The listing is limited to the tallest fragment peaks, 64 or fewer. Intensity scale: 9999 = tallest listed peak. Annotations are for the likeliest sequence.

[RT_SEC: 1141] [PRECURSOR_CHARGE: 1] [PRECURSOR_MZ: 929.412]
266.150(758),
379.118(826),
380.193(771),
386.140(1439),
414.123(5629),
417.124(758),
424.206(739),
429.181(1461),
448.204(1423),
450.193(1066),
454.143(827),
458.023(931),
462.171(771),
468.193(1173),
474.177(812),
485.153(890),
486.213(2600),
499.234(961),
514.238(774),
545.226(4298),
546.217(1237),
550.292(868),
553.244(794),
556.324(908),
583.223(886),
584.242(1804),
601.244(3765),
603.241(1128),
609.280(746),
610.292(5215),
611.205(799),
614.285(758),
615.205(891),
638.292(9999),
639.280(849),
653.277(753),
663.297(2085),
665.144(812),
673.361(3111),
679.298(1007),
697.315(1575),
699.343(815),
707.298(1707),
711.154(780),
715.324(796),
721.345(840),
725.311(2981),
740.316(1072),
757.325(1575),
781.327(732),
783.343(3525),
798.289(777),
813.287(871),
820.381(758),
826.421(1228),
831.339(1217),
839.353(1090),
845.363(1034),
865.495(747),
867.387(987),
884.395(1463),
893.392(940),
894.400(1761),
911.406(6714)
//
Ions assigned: 429.181 y3 +HSW | 486.213 y4 +G | 601.244 y5 +D | 757.325 y7 +GV | 638.292 b7 | 725.311 b8 +S | 468.193 y4-H2O | 583.223 y5-H2O | 707.298 b8-H2O | 610.292 a7 | 911.406 parent-H2O
Top candidate: TAGVDGHSW - 99%
Calculated mass: 928.4039 Da
Bond coverage: 6 of 8

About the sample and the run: Sample origin: Homo sapiens. Sample details: material: pleural effusion cells; clinical group: epithelioid malignant pleural mesothelioma; extract: HLA class I peptides (W6/32 immunoprecipitation). Protease digestion: not performed. Mass spectrometer used: Bruker Daltonics timsTOF series.